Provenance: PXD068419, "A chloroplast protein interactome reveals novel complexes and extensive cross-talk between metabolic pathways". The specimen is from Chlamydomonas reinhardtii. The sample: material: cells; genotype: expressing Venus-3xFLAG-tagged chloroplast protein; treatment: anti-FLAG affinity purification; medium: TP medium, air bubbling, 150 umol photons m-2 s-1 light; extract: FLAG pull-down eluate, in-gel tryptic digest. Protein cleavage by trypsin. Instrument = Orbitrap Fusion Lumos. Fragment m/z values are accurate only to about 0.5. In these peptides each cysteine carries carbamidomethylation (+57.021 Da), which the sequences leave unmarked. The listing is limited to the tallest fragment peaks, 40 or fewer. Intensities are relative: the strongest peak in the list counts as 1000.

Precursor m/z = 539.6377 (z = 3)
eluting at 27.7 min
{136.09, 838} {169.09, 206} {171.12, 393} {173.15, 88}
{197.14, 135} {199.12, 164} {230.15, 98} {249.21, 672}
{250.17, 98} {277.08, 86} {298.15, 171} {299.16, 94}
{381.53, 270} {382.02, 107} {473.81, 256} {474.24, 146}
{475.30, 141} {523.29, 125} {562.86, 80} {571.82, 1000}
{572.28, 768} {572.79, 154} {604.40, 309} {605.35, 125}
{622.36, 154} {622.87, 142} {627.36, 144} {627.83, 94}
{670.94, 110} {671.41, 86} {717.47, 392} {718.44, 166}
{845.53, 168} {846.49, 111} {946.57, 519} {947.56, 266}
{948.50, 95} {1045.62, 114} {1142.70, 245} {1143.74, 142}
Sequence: YLPTPVTKIEQTAR [0.99]
PTMs: none | Molecular formula: C73H121N19O22 | Monoisotopic mass: 1615.8934 Da | Precursor error: -1.3 ppm | Backbone bonds with an ion: 7 of 13 | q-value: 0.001 | Measured neutral mass: 1615.891 Da | Order not shown by the fragments: Y1-L2, T4-P5, E10-R14
Annotation: 604.40: y_5, 717.47: y_6, 845.53: y_7, 946.57: y_8, 473.81: y_8^2, 1045.62: y_9, 523.29: y_9^2, 622.36: y_11^2, 670.94: y_12^2, 671.41: b_6, 249.21: a_2, 475.30: y_4 or b_4, 562.86: b_10-H2O^2 or y_10-H2O^2, 571.82: y_10^2 or b_10^2, 1142.70: y_10 or b_10, 136.09: immonium Y, 605.35: y_5 iso1, 718.44: y_6 iso1, 846.49: y_7 iso1, 947.56: y_8 iso1